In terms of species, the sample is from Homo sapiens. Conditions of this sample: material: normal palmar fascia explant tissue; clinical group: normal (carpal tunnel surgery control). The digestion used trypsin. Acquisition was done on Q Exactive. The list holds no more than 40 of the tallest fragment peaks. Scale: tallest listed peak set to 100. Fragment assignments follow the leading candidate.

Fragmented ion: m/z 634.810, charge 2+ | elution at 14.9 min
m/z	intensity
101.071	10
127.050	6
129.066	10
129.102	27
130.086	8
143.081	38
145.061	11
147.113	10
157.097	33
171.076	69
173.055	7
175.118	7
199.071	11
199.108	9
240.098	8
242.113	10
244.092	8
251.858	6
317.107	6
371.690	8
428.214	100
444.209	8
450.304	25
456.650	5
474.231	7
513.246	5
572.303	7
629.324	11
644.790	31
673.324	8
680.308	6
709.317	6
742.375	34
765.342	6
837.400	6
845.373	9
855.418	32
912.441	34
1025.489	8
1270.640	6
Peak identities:
  147.113 y1
  572.303 y5
  629.324 y6
  742.375 y7
  371.690 y7^2+
  855.418 y8
  428.214 y8^2+
  912.441 y9
  1025.489 y10
  513.246 y10^2+
  157.097 b2
  130.086 y1-17
  129.102 a2
  127.050 int GS-18
  143.081 int P[+15.9949]G-28
  145.061 int GS
  171.076 int P[+15.9949]G
  101.071 immonium Q
First choice: VGSP[+15.9949]GP[+15.9949]P[+15.9949]GPQAEK
Assignment confidence: 0.90
Formula: C53H85N15O21
Calculated mass: 1267.6044 Da
Explained intensity: 69%
Cleavages seen: 8 of 12
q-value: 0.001
Protein: Collagen alpha-1(XVI) chain (COL16A1, Q07092)
Observed mass: 1267.605 Da